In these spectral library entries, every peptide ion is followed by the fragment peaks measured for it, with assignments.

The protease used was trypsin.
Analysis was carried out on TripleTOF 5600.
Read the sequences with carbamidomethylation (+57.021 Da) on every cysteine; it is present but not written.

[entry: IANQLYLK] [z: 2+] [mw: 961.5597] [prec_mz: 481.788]
{110.072, 20}
{115.089, 10}
{120.075, 10}
{129.098, 10}
{136.078, 15} (Y immonium)
{147.113, 10} (y_1)
{157.141, 10}
{175.114, 10}
{185.136, 10}
{201.067, 10}
{214.158, 15}
{226.081, 15}
{242.145, 10}
{243.104, 30}
{249.157, 30}
{277.157, 15} (internal-LY)
{314.155, 15}
{356.182, 30}
{365.184, 10}
{382.203, 15}
{405.205, 20}
{410.190, 10}
{423.261, 35} (y_3)
{427.222, 10}
{510.210, 10}
{536.351, 20} (y_4)
{664.404, 15} (y_5)
{669.324, 13}
{761.420, 25} (y_6-NH3)
{778.439, 100}
{849.484, 95} (y_7)
{1009.399, 2}
{1099.558, 5}
{1132.475, 5}
{1214.569, 5}
{1271.574, 5}
{1428.629, 5}
Confidence: very high, 99%

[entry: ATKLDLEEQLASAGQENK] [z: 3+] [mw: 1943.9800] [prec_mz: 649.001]
{102.055, 10} (E immonium)
{129.102, 20} (y_1-H2O)
{136.076, 8}
{225.097, 7}
{226.118, 13}
{241.087, 7}
{243.138, 8}
{258.107, 12} (internal-EQ)
{261.153, 10} (y_2)
{285.116, 7}
{326.174, 12}
{372.188, 26} (y_3-H2O)
{390.194, 9} (y_3)
{442.227, 7} (b_8-NH3++)
{458.254, 8}
{514.266, 7} (y_10-H2O++)
{529.296, 11} (b_5)
{541.233, 7}
{571.317, 7} (b_10++)
{575.280, 52} (y_5)
{598.315, 10} (b_11-NH3++)
{622.308, 9}
{624.365, 10} (b_6-H2O)
{642.391, 11} (b_6)
{646.322, 30} (y_6)
{710.340, 7}
{715.340, 7} (y_7-H2O)
{728.369, 16}
{733.346, 100} (y_7)
{734.330, 12}
{771.427, 15} (b_7)
{787.352, 9} (y_8-NH3)
{804.383, 98} (y_8)
{805.369, 10}
{856.438, 7}
{882.441, 11} (b_8-H2O)
{900.467, 19} (b_8)
{917.466, 18} (y_9)
{1010.508, 10} (b_9-H2O)
{1028.512, 28} (b_9)
Confidence: very high, 99%

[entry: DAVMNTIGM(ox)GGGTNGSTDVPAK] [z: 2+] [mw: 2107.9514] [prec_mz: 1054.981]
{258.152, 6}
{286.144, 10} (b_3)
{315.203, 84} (y_3)
{414.266, 8} (y_4)
{417.173, 6} (b_4)
{529.277, 5}
{614.271, 10} (b_6-H2O)
{630.359, 6}
{632.262, 8} (b_6)
{717.372, 6} (y_7)
{727.334, 8} (b_7-H2O)
{728.331, 17} (b_7-NH3)
{745.349, 13} (b_7)
{774.390, 26} (y_8)
{802.361, 6} (b_8)
{846.904, 8} (y_18++)
{888.445, 8} (y_9)
{912.425, 10} (y_19++)
{932.366, 8} (b_9-NH3)
{949.403, 15} (b_9)
{951.373, 6}
{1022.989, 6}
{1033.404, 6}
{1045.991, 10} (parent-H2O++)
{1046.470, 24} (parent-NH3++)
{1051.532, 10}
{1160.554, 61} (y_13)
{1300.595, 8} (y_15-CH4SO)
{1307.581, 8} (y_14)
{1348.648, 10}
{1364.613, 58} (y_15)
{1365.643, 12}
{1461.641, 6}
{1477.677, 22} (y_16)
{1578.732, 17} (y_17)
{1628.782, 10} (y_18-CH4SO)
{1695.673, 4} (b_18)
{1776.735, 10} (b_19-H2O)
{1777.779, 10}
{1794.757, 100} (b_19)
Confidence: very high, 99%